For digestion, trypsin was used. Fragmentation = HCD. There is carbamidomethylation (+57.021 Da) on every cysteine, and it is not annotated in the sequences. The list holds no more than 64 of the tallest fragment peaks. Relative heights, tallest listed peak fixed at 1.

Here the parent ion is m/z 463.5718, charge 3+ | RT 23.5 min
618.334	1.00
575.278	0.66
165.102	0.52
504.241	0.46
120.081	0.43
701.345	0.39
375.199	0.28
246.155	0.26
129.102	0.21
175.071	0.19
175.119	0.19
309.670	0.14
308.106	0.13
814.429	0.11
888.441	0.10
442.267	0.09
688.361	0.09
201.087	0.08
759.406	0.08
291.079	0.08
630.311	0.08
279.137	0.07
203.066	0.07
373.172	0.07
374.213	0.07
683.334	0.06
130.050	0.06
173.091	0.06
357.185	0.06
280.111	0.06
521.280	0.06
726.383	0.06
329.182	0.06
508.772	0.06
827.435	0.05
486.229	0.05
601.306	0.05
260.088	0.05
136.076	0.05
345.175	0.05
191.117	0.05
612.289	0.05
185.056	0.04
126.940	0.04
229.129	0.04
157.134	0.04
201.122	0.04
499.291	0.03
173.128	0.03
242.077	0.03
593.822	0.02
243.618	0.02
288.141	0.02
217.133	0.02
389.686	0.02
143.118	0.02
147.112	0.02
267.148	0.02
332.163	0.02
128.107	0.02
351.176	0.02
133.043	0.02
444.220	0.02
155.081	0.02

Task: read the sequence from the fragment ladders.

The 3+ precursor ion, m/z 463.5718, has neutral mass 1387.694 Da.

y series (read from the C-terminus; start 19.018, water plus a proton):
y1 175.119: +156.101 = R
y2 246.155: +71.036 = A
y3 375.199: +129.044 = E
y4 504.241: +129.042 = E
y5 575.278: +71.037 = A
y6 688.361: +113.083 = L/I
y7 759.406: +71.045 = A
y8 888.441: +129.035 = E
Remainder from the last y ion to MH+: 500.26 = a stretch of undetermined residues

Reading the b ions from the N-terminus, with a proton (1.007) as the start:
b2 203.066: +202.059 = a gap that could be A + M, or D + S
b3 260.088: +57.022 = G
b4 373.172: +113.084 = L/I
b6 630.311: +257.139 = a gap that could be E + K, or R + T
b7 701.345: +71.034 = A
b8 814.429: +113.084 = L/I

Given the precursor mass, the b ion at 373.172 and the y ion at 888.441 break bonds that are 128.10 apart: K

What the steps support is <gap 202.059>GLKEALAEEAR; they leave the rest open. Read L as L or I.

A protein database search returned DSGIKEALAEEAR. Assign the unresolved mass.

The gap of 202.059 is DS, calculated 202.059.
Whole peptide: calculated 1387.694 Da, measured 1387.694.

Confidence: 0.99
Peak labels:
575.28 y5
504.24 y4
701.35 b7
375.20 y3
246.16 y2
175.07 a2
175.12 y1
814.43 b8
888.44 y8
442.27 IKEA internal
688.36 y6
201.09 EA internal
759.41 y7
630.31 b6
279.14 y5-H2O++
203.07 b2
373.17 b4
683.33 b7-H2O
173.09 EA-CO internal
357.19 y3-H2O
329.18 KEA internal
508.77 y9++
486.23 y4-H2O
260.09 b3
345.18 a4
185.06 b2-H2O
229.13 y2-NH3
242.08 b3-H2O
593.82 y11++
243.62 y4-H2O++
288.14 y5++
351.18 b7++